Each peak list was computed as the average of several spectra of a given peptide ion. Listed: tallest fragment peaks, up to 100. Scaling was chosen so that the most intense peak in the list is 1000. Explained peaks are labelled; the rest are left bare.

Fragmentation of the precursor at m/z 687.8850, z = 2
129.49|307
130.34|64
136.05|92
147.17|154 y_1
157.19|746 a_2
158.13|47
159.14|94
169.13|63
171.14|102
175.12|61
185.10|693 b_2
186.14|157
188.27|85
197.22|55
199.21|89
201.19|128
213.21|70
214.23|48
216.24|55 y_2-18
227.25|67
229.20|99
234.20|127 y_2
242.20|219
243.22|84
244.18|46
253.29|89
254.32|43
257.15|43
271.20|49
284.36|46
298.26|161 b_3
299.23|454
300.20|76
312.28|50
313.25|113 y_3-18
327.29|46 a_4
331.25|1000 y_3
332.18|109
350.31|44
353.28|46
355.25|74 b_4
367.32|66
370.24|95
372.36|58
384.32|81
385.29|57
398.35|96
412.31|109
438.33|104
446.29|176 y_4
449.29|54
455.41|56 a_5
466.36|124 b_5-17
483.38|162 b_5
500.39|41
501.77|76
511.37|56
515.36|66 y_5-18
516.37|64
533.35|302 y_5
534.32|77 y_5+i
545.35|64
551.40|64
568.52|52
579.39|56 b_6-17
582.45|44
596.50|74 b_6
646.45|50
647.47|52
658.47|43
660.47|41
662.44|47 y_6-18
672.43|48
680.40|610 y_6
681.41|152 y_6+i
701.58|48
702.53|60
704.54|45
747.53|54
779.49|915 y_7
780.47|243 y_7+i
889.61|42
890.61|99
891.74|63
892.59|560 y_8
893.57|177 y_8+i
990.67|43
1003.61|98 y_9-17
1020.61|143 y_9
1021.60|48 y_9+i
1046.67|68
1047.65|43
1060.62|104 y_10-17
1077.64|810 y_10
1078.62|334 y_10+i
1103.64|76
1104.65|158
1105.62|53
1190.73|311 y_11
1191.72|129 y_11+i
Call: ALLGQIVFSDPSK
Assignment confidence: confident
Modifications: none; Monoisotopic mass: 1373.7555 Da; Matched intensity: 63%

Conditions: The sample material stems from Zea mays. How were the ions fragmented? By HCD. Expect fragment mass errors of up to 0.5 m/z.